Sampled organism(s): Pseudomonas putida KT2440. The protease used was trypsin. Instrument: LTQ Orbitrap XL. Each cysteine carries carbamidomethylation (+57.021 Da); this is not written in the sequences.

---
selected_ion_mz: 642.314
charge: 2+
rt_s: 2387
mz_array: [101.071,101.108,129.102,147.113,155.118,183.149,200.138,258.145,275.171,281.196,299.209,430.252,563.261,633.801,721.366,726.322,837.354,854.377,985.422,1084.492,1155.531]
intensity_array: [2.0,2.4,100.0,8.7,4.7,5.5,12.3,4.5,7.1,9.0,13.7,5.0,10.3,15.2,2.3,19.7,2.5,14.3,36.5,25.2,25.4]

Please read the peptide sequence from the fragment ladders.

Precursor m/z = 642.314, charge = 2+, neutral mass = 1282.613 Da.

y ions read from the C-terminal end; the starting point is water plus a proton (19.018):
y1 147.113: +128.095 = K
y2 275.171: +128.058 = Q
y4 563.261: +288.090 = perhaps C(+57.02) + Q (order unknown)
y5 726.322: +163.061 = Y
y6 854.377: +128.055 = Q
y7 985.422: +131.045 = M
y8 1084.492: +99.070 = V
y9 1155.531: +71.039 = A
Last y -> MH+ (whole peptide): 128.09 = K

b series (read from the N-terminus; start 1.007, a proton):
b2 200.138: +199.131 = perhaps A + K (order unknown)
b3 299.209: +99.071 = V
b4 430.252: +131.043 = M
b6 721.366: +291.114 = perhaps Q + Y (order unknown)

These steps get as far as KAVMQY[gap 288.090]QK, leaving the gaps open.

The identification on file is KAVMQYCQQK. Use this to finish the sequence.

288.090 Da is C(+57.02)Q, whose residues add up to 288.089.
The peptide's calculated mass is 1282.616 Da.

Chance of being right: 0.99
Fragment matches:
y_1	147.113
y_2	275.171
y_4	563.261
y_5	726.322
y_6	854.377
y_7	985.422
y_8	1084.492
y_9	1155.531
b_2	200.138
b_3	299.209
b_4	430.252
b_6	721.366
y_1-H2O	129.102
y_2-NH3	258.145
y_6-NH3	837.354
b_3-H2O	281.196
a_1	101.108
prec-NH3++	633.801
immonium Q	101.071